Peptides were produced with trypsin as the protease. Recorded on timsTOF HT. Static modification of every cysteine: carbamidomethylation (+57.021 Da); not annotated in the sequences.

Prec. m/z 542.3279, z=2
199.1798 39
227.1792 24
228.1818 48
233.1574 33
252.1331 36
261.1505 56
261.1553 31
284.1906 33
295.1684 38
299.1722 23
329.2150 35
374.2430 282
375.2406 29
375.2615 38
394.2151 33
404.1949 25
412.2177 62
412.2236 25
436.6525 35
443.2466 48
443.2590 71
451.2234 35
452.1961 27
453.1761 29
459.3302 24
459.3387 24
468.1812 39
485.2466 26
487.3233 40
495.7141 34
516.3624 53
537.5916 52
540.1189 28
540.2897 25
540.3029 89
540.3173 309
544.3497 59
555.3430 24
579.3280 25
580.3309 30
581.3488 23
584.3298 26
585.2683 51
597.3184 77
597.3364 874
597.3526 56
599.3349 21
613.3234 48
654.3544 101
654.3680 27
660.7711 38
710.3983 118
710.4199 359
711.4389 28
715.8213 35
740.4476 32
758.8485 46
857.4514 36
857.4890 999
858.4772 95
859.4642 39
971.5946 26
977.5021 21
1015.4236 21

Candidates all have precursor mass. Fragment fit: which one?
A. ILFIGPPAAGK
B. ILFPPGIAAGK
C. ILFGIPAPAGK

A, that is, ILFIGPPAAGK.

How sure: high, 99%
Fragment ions:
a2: 199.1798
b2: 227.1792
int. GPP: 252.1331
y7(2+): 299.1722
b3: 374.2430
y5: 443.2590
a4: 459.3302
b4: 487.3233
y6: 540.3173
b5: 544.3497
y7: 597.3364
y8: 710.4199
y9: 857.4890